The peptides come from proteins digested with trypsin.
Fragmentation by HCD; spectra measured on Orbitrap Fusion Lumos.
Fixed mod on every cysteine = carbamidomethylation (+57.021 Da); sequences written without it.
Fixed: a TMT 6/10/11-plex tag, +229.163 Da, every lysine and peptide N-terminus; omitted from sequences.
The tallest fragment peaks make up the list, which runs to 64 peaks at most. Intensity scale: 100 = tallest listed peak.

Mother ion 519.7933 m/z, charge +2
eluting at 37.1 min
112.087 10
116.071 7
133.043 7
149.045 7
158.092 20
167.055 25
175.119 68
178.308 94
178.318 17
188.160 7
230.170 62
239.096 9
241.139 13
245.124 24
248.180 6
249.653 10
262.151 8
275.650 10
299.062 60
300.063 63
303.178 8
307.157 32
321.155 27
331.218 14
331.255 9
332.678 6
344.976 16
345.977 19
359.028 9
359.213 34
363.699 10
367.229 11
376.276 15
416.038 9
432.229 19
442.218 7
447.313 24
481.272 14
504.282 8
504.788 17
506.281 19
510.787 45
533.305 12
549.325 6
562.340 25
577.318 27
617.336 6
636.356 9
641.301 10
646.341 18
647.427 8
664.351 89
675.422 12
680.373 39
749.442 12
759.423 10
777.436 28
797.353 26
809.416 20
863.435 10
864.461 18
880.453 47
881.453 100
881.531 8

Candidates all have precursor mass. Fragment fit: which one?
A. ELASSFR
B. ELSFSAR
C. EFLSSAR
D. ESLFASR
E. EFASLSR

(E)
The counts of b and y ions that match are 4 for A, 4 for B, 6 for C, 6 for D and 10 for E.

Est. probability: 0.99
Peak assignments: 175.12 y1+ +R, 262.15 y2+ +S, 533.31 y5+ +ASL, 680.37 y6+ +F, 359.21 b1+ +E, 506.28 b2+ +F, 577.32 b3+ +A, 664.35 b4+ +S, 777.44 b5+ +L, 864.46 b6+ +S, 158.09 y1-NH3+, 245.12 y2-NH3+, 646.34 b4-H2O+, 759.42 b5-H2O+, 331.22 a1+, 549.33 a3+, 636.36 a4+, 749.44 a5+, 510.79 prec-H2O++, 112.09 immonium R-NH3, 230.17 cleaved tag